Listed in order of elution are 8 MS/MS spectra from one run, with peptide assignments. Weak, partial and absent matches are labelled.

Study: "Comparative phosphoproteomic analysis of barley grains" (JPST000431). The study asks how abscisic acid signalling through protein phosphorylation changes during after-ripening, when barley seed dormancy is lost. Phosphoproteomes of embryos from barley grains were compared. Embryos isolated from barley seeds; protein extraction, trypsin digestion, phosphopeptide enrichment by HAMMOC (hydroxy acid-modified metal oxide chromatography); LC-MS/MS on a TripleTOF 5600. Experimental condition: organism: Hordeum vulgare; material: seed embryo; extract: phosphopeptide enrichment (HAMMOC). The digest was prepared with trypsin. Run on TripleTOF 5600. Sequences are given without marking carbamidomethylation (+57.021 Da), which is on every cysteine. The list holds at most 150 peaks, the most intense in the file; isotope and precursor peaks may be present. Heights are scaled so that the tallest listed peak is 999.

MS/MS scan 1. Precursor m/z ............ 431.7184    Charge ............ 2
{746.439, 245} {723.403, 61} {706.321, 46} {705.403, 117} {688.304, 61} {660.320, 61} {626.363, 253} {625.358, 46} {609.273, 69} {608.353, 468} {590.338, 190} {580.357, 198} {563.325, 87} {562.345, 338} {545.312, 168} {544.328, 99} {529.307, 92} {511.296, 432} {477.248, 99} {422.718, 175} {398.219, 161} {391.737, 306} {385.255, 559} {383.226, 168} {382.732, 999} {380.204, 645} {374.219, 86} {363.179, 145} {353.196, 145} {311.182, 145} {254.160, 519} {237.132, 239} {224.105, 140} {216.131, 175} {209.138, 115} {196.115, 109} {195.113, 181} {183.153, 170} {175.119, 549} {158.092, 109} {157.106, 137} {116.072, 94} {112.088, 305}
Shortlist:
- RPGS(ph)PIR	0.95
PTMs: phosphorylation on S4
Precursor mass error: +0.1 ppm
Measured neutral mass: 861.422 Da
Fragment ions:
112.088: Imm-R-NH3
157.106: y1-H2O
158.092: y1-NH3
175.119: y1
237.132: b2-NH3
254.160: b2
311.182: b3
380.204: b4-H3PO4
382.732: prec-H3PO4++
385.255: y3
511.296: y5-H3PO4
590.338: b6-H3PO4
608.353: y6-H3PO4
609.273: y5
706.321: y6

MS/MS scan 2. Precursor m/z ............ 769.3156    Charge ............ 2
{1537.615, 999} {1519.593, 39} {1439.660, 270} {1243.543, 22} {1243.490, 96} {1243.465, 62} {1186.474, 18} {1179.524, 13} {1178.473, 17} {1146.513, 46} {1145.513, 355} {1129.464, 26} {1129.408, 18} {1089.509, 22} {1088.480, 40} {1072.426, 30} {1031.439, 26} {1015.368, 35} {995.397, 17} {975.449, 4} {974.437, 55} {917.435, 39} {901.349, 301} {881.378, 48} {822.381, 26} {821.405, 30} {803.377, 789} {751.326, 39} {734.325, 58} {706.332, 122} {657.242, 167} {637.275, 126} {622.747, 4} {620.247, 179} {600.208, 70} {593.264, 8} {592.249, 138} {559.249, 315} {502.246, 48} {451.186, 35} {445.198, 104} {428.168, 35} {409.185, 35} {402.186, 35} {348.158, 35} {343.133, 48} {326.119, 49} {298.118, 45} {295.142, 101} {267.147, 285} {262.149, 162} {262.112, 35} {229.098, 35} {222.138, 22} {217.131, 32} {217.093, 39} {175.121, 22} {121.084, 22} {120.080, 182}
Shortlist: no peptide assigned
Measured neutral mass: 1536.617 Da

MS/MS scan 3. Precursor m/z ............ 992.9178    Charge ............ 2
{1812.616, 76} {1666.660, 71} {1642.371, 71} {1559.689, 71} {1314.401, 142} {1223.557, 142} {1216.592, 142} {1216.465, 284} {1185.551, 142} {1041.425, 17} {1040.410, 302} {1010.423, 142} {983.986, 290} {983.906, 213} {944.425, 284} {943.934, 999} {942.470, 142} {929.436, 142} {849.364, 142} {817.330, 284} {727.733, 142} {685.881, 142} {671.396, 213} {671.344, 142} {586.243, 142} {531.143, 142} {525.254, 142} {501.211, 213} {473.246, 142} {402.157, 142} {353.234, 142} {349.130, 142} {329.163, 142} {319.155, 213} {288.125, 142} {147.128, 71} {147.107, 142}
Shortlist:
- ATDNVSNDGASDS(ph)PVRGDK	0.50
- ATDNVSNDGAS(ph)DSPVRGDK	0.05
Measured neutral mass: 1983.821 Da
Fragment ions (first sequence):
288.125: b3
319.155: y3
402.157: b4
671.396: y6
817.330: b8
849.364: y16++
942.470: y9-H3PO4
943.934: prec-H3PO4++
983.906: prec-H2O++
1185.551: y12-H3PO4
1216.465: b13-H3PO4
1666.660: b16

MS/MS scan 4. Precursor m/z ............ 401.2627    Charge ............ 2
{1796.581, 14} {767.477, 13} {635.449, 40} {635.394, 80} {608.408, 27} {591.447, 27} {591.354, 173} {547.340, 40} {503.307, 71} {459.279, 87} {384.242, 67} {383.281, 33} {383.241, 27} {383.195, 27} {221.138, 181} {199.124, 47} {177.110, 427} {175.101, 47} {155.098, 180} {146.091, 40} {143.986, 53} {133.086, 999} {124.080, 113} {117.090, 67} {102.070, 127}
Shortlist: unidentified
Measured neutral mass: 800.511 Da

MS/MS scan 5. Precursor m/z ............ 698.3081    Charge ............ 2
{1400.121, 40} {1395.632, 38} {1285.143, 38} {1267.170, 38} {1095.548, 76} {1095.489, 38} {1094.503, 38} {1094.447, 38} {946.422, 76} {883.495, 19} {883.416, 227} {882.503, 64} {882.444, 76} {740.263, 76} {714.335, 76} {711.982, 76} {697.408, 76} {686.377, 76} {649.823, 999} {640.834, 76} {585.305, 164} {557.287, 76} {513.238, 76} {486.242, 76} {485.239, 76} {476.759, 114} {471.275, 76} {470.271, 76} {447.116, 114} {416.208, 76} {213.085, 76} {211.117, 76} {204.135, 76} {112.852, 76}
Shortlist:
- RALEDEVS(ph)PDGK	0.80
Measured neutral mass: 1394.602 Da
Fragment ions:
204.135: y2
211.117: b2-NH3
416.208: y4
470.271: b4
485.239: y5-H3PO4
585.305: b5
714.335: b6
882.444: b8-H3PO4
1094.503: b10-H3PO4

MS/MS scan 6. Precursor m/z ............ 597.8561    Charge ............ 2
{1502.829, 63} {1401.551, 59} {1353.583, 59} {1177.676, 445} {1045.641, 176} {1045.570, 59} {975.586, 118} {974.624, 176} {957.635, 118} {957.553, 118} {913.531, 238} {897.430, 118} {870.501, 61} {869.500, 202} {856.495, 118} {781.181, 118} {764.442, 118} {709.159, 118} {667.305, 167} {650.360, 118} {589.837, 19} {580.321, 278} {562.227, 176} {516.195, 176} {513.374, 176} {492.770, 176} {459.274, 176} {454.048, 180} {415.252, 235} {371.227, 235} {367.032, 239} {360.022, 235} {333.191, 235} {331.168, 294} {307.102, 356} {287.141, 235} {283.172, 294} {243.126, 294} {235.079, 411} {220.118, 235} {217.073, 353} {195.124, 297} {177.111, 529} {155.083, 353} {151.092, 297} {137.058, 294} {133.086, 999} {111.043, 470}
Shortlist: no reliable match
Measured neutral mass: 1193.698 Da

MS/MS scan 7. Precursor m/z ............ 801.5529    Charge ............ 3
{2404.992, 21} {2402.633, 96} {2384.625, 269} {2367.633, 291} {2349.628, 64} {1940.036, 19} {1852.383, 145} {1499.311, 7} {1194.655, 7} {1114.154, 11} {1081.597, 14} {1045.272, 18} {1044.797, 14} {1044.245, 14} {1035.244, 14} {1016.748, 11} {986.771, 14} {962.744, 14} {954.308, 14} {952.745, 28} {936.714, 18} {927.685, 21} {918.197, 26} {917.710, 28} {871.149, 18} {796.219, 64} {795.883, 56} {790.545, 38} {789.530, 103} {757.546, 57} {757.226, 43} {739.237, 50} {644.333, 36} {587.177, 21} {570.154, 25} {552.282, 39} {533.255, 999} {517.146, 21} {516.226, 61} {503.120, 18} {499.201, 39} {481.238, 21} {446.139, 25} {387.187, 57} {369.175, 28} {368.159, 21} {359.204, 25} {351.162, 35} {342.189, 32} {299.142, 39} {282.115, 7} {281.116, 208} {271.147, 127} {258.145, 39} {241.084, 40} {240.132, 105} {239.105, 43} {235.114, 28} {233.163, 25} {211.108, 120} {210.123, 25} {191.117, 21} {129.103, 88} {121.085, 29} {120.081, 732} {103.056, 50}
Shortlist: none found
Measured neutral mass: 2401.637 Da

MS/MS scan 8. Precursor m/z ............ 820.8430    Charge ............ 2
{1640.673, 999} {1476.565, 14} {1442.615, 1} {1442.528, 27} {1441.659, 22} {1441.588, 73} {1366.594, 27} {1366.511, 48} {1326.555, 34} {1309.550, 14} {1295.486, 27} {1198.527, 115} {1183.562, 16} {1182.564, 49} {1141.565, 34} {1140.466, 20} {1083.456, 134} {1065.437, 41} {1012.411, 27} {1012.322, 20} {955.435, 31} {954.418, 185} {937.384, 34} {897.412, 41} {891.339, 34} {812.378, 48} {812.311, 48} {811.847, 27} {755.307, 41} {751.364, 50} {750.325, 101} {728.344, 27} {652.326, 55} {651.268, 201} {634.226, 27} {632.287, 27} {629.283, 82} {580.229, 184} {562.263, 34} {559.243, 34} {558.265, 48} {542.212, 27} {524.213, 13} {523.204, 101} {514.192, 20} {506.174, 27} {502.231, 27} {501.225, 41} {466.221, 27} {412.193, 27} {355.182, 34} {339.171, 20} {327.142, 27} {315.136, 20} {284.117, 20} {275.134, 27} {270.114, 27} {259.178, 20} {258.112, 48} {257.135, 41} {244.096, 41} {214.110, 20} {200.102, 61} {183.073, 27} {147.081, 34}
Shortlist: unassigned
Measured neutral mass: 1639.671 Da